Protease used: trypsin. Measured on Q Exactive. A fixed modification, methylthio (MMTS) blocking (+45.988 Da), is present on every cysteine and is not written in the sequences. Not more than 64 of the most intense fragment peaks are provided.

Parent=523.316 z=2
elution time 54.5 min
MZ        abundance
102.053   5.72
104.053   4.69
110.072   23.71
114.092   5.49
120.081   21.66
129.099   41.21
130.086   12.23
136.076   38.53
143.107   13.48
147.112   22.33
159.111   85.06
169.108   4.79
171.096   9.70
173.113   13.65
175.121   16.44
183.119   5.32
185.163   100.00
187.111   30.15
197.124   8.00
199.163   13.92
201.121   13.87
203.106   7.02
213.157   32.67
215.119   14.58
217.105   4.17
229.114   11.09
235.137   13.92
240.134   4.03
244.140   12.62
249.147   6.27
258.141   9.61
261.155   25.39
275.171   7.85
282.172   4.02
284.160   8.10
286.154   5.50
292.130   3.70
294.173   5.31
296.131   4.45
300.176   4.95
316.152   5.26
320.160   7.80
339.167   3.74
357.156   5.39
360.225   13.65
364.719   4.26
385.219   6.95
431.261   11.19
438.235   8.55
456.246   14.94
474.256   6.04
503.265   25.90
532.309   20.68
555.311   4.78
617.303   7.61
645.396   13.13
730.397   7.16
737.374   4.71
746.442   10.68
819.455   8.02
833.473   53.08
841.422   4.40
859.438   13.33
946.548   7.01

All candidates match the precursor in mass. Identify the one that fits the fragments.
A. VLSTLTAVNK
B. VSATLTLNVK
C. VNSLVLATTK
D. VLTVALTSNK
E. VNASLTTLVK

Choice A, VLSTLTAVNK. Matching b and y ions: 10 for A, 5 for B, 2 for C, 5 for D and 2 for E.

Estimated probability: 0.99
Peaks accounted for: y1 (147.112); y2 (261.155); y3 (360.225); y4 (431.261); y5 (532.309); y6 (645.396); y7 (746.442); y8 (833.473); y9 (946.548); b2 (213.157); y1-NH3 (130.086); y5-NH3++ (258.141); y7-H2O++ (364.719); a2 (185.163)